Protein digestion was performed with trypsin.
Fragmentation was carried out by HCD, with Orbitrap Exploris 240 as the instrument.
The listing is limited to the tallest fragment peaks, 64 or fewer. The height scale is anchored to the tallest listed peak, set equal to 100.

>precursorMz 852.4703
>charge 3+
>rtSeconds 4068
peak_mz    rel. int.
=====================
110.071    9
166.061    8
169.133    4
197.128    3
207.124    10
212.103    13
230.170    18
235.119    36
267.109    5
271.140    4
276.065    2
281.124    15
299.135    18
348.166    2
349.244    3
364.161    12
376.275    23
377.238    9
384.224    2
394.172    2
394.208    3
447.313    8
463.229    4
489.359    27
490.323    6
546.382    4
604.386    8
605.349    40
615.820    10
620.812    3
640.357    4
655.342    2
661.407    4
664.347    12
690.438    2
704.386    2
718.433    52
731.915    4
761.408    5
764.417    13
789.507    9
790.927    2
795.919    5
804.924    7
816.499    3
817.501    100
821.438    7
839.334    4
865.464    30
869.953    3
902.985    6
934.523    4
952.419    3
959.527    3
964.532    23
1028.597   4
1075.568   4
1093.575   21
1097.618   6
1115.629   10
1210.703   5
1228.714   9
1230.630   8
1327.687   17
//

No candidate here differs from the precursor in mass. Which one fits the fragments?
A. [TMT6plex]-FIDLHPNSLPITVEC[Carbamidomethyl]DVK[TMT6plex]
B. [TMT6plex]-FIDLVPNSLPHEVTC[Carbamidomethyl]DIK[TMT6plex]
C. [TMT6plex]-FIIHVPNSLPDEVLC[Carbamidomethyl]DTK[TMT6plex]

[TMT6plex]-FIDLVPNSLPHEVTC[Carbamidomethyl]DIK[TMT6plex], labeled B.

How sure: firm, 99%
Ion assignments:
376.275	y1
489.359	y2
604.386	y3
764.417	y4
865.464	y5
964.532	y6
1093.575	y7
1230.630	y8
615.820	y8 2+
1327.687	y9
664.347	y9 2+
869.953	y13 2+
377.238	b1
490.323	b2
605.349	b3
718.433	b4
817.501	b5
1028.597	b7
1115.629	b8
1228.714	b9
731.915	b11 2+
1075.568	y7-H2O
655.342	y9-H2O 2+
1097.618	b8-H2O
1210.703	b9-H2O
349.244	a1
690.438	a4
789.507	a5
169.133	internal-VP-CO
197.128	internal-VP
207.124	internal-PH-CO
212.103	internal-PN
235.119	internal-PH
267.109	internal-HE
276.065	internal-C[Carbamidomethyl]D
281.124	internal-PNS-H2O
299.135	internal-PNS
364.161	internal-PHE
463.229	internal-PHEV
110.071	imm H
230.170	tag ion